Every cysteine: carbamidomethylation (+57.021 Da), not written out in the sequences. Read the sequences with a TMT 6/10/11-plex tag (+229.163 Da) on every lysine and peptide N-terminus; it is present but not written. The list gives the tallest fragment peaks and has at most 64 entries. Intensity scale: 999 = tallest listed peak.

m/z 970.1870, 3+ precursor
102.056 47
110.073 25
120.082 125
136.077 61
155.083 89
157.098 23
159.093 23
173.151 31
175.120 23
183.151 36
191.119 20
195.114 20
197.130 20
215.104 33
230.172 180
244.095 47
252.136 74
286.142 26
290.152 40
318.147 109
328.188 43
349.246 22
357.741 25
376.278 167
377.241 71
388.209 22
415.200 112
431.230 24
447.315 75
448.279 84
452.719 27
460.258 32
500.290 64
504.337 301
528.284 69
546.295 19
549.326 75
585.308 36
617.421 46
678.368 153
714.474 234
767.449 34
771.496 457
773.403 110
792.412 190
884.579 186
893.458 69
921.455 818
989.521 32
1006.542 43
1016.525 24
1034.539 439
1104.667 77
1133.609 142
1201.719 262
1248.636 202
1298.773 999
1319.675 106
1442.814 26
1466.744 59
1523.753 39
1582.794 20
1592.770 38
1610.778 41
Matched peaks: 1298.773 is y11; 921.455 is b6; 771.496 is y6; 1034.539 is b7; 504.337 is y3; 1201.719 is y10; 714.474 is y5; 1248.636 is b9; 792.412 is b5; 884.579 is y7; 230.172 is tag ion; 376.278 is y1; 678.368 is b4; 1133.609 is b8; 120.082 is Imm-F; 415.200 is PPGY internal; 318.147 is PGY internal; 1319.675 is b10; 155.083 is PG internal; 448.279 is b2; 1104.667 is y9; 447.315 is y2; 549.326 is b3; 252.136 is PPG internal; 377.241 is b1; 528.284 is PPGYL internal; 893.458 is a6; 136.077 is Imm-Y; 1466.744 is b11; 244.095 is EN internal; 102.056 is Imm-E; 617.421 is y4; 328.188 is IVD internal; 1006.542 is a7; 1523.753 is b12; 585.308 is PPGYLG internal; 215.104 is VD internal; 1442.814 is y13; 286.142 is VDA internal; 357.741 is y5²⁺; 431.230 is PGYL internal; 1016.525 is b7-H2O; 349.246 is a1; 195.114 is PP internal
Proposed sequence: FATENEIVDAFGSPPGYLGPIGAK (very high)
PTMs: only the fixed ones | Elemental formula: C129[13C]8H208N28[15N]2O39 | Explained intensity: 91% | Bonds covered: 22 of 23 | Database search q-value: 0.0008 | Source protein: Proline--tRNA ligase (proS, Q0K6Q0) | Location: 320-343 | Organism: Cupriavidus necator | Measured neutral mass: 2907.539 Da

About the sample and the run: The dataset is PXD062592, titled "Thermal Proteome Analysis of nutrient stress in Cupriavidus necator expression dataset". The sample comes from Cupriavidus necator H16. Recorded for this sample: strain: H16; material: cells. Digestion: trypsin. MS used: Q Exactive. The software merged each recognised isotope cluster into one peak at charge 1.